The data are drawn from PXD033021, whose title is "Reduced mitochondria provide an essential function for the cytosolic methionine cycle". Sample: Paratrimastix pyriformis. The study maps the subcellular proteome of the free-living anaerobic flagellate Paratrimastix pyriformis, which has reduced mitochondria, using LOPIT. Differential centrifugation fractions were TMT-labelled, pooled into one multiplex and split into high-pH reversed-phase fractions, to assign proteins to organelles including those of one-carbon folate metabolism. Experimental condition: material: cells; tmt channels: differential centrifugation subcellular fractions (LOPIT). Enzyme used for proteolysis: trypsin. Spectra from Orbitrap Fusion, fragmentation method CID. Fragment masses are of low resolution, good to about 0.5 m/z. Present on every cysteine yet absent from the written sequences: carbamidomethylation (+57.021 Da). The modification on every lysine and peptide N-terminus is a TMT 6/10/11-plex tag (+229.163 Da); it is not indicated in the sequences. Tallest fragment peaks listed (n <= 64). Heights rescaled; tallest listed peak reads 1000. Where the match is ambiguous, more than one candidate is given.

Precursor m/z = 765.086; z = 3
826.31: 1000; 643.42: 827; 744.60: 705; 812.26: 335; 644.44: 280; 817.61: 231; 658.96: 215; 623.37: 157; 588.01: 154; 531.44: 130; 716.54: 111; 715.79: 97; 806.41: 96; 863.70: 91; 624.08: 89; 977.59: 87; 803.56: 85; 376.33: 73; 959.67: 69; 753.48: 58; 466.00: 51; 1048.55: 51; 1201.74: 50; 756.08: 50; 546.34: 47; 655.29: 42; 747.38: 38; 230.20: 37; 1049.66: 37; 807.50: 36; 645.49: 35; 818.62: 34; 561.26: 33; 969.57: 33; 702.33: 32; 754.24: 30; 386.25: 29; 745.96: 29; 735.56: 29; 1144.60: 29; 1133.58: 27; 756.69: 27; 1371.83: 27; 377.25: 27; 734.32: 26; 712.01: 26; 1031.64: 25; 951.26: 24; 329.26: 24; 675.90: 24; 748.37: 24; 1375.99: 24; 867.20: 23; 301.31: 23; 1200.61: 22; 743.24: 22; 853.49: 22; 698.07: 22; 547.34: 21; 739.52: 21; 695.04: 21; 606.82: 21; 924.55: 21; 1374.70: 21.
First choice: IYTHGEMLAANGYPGLK
Posterior probability: 99%
Protein: Hydroxylamine reductase (PAPYR_8970, A0ABQ8U9F8)
Location: 267-283
Order not shown by the fragments: I1-M7, G15-L16
Ion assignments: [(376.33, "y1"), (546.34, "y3"), (643.42, "y4"), (806.41, "y5"), (863.70, "y6"), (977.59, "y7"), (1048.55, "y8"), (531.44, "b7^2"), (588.01, "b8^2"), (623.37, "b9^2"), (658.96, "b10^2"), (715.79, "b11^2"), (826.31, "b13^2"), (744.60, "b12^2 or b4"), (377.25, "y1 isotope"), (547.34, "y3 isotope"), (644.44, "y4 isotope"), (807.50, "y5 isotope"), (1049.66, "y8 isotope")]